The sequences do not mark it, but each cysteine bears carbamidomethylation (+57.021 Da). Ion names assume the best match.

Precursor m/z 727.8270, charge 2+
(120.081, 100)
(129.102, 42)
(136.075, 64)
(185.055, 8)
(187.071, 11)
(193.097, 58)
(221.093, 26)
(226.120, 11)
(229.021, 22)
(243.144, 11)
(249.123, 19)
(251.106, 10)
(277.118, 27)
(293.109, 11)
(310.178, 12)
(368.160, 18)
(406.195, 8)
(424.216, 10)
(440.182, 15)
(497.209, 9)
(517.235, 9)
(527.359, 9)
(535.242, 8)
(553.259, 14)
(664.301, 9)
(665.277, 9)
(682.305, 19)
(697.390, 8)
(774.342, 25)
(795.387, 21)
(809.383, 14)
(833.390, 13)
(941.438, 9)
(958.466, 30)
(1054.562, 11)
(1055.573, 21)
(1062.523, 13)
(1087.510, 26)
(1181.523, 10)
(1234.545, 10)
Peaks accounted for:
- 310.18: y2 +KY
- 424.22: y3 +N
- 553.26: y4 +E
- 682.31: y5 +E
- 795.39: y6 +I
- 958.47: y7 +Y
- 1087.51: y8 +E
- 1234.55: y9 +F
- 221.09: b2 +GY
- 368.16: b3 +F
- 497.21: b4 +E
- 535.24: y4-H2O
- 664.30: y5-H2O
- 665.28: y5-NH3
- 941.44: y7-NH3
- 193.10: a2
- 243.14: internal NK
- 249.12: internal FE-CO
- 277.12: internal FE
- 406.20: internal EYI
- 440.18: internal YFE
- 120.08: immonium F
- 136.08: immonium Y
Suggested sequence: GYFEYIEENKY
Chance of being right: 0.99
Not ruled out: none
Modified residues: none
Theoretical neutral mass: 1453.6402 Da
Matched intensity: 68%
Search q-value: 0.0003
Protein: Heterogeneous nuclear ribonucleoprotein U (HNRNPU, Q00839)
Protein positions: 256-266
Precursor neutral mass: 1453.639 Da
Stretches of unproven order: G1-Y2, K10-Y11

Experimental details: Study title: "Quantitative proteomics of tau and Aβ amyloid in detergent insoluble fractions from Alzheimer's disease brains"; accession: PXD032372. The sample was obtained from Homo sapiens. Sample conditions: material: frontal cortex; clinical group: Alzheimer's disease. The protease used was trypsin. Spectra were recorded on Orbitrap Eclipse using HCD fragmentation.